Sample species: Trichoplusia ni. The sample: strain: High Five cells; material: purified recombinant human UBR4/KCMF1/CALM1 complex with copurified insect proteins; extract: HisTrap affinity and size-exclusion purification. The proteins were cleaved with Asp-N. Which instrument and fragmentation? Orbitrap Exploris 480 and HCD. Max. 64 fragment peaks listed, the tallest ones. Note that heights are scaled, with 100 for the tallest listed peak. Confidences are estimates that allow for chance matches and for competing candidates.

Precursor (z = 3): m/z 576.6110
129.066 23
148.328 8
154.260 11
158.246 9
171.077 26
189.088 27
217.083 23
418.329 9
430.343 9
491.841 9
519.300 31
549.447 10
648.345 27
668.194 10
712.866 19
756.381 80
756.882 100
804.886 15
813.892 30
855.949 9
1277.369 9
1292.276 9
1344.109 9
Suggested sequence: TDSEEEIREAFRVF
Match probability: 90%
PTMs: none | Precursor mass error: -2.9 ppm | Cleavages seen: 5 of 13 | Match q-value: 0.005 | Species: Trichoplusia ni
Ion assignments: y8^2+ at 519.30; y10^2+ at 648.35; y11^2+ at 712.87; y12^2+ at 756.38; y13^2+ at 813.89; b2 at 217.08; y13-18^2+ at 804.89; a2 at 189.09; y12^2+ iso1 at 756.88